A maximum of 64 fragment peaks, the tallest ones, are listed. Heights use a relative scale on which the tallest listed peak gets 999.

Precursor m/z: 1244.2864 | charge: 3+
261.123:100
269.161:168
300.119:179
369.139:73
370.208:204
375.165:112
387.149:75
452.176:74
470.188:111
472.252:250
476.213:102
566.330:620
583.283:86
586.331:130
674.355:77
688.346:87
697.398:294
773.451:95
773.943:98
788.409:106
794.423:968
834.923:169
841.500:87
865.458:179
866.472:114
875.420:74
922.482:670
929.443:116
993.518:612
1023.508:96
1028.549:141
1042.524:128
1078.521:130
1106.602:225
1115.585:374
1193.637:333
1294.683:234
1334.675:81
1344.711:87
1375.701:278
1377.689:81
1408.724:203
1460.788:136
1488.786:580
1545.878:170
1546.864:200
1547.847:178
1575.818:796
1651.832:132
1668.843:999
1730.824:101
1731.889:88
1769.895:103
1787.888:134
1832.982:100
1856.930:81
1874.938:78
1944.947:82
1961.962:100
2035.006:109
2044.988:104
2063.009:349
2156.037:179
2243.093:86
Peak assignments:
- 261.123: internal PY
- 269.161: y(2)
- 300.119: internal SPD
- 370.208: y(3)
- 375.165: internal PYN
- 387.149: internal SPDS
- 476.213: internal TPYN
- 566.330: y(5)
- 697.398: b(6)
- 788.409: b(14)++
- 794.423: y(7)
- 834.923: y(16)++
- 865.458: y(8)
- 922.482: y(9)
- 993.518: y(10)
- 1028.549: b(9)
- 1078.521: y(21)++
- 1106.602: y(11)
- 1115.585: b(10)
- 1193.637: y(12)
- 1294.683: y(13)
- 1375.701: b(12)
- 1408.724: y(14)
- 1460.788: a(13)
- 1488.786: b(13)
- 1575.818: b(14)
- 1668.843: y(16)
- 1769.895: y(17)
- 1787.888: b(16)
- 1856.930: y(18)
- 1874.938: b(17)
- 1944.947: b(18)-NH3
- 1961.962: b(18)
- 2035.006: a(19)
- 2044.988: b(19)-H2O
- 2063.009: b(19)
- 2156.037: y(21)
Proposed peptide: LQGELRPSFSPYLSPDSSTPYNTSLAGAPMPVTHL - 0.99
Calculated monoisotopic mass: 3729.8349 Da
Precursor error: +0.7 ppm
Intensity explained: 77%
Cleavages seen: 21 of 34
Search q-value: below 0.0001
Stretches of unproven order: L1-R6, P7-F9, P11-Y12, P15-D16, P20-Y21, P29-M30, P31-V32, H34-L35

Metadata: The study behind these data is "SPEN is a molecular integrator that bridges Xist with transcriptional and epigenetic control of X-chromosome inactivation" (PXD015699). Sample origin: Mus musculus. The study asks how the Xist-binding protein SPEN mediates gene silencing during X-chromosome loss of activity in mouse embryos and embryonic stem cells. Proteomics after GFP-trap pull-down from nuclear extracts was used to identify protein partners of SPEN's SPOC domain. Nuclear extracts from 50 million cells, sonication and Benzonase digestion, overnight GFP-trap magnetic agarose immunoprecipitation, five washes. Recorded for this sample: material: nuclear extract; extract: GFP-trap immunoprecipitate. Peptides were produced with trypsin as the protease. Fragmentation by HCD; spectra measured on Q Exactive HF-X.